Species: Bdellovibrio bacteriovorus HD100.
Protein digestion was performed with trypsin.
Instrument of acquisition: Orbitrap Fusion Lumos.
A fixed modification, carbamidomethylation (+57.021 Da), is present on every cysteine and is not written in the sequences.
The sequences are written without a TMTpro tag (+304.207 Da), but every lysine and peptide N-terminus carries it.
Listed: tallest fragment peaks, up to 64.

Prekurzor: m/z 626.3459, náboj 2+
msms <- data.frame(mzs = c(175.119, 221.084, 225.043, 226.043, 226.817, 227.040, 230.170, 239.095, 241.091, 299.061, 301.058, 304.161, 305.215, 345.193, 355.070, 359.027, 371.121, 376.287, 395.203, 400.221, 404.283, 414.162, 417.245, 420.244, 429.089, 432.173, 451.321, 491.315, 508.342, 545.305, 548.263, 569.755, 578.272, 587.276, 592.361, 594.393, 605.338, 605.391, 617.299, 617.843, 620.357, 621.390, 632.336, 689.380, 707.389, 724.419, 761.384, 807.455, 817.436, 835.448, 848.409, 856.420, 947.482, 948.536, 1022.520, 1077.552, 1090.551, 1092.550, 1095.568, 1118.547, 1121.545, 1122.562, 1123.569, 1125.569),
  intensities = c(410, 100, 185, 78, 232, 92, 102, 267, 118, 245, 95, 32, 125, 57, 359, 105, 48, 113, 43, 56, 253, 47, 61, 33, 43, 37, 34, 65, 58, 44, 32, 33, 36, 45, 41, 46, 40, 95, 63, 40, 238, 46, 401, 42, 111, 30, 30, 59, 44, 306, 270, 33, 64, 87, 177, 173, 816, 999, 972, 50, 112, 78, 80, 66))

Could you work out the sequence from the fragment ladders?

Taking the precursor at m/z 626.3459 with its charge of 2+, we get a neutral mass of 1250.677 Da.

Reading from the C-terminal end, the y series starts at water plus a proton (19.018):
y1 175.119: +156.101 = R
y2 304.161: +129.042 = E
y3 417.245: +113.084 = L/I
y4 545.305: +128.060 = Q
y5 632.336: +87.031 = S
y6 761.384: +129.048 = E
y7 848.409: +87.025 = S
Intact peptide (MH+) less the final y ion: 403.28 = V with the terminal +304.21

b ions in order from the N-terminus, measured from a proton (1.007):
b1 404.283: +403.276 = V with the terminal +304.21
b2 491.315: +87.032 = S
b3 620.357: +129.042 = E
b4 707.389: +87.032 = S
b5 835.448: +128.059 = Q
b6 948.536: +113.088 = L/I
The last b ion falls 285.14 short of MH+ minus water, which corresponds to a gap that could be E + R, or V + W

The matching sequence is VSESQLER, which has a calculated mass of 1250.679 Da. Caveat: nothing in these steps tells L from I.

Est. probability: 0.99
Fragment assignments: 175.119 -> y1 | 304.161 -> y2 | 417.245 -> y3 | 545.305 -> y4 | 632.336 -> y5 | 761.384 -> y6 | 848.409 -> y7 | 404.283 -> b1 | 491.315 -> b2 | 620.357 -> b3 | 707.389 -> b4 | 835.448 -> b5 | 948.536 -> b6 | 400.221 -> y3-17 | 689.380 -> b4-18 | 817.436 -> b5-18 | 376.287 -> a1 | 592.361 -> a3 | 807.455 -> a5 | 432.173 -> internal SESQ | 305.215 -> cleaved tag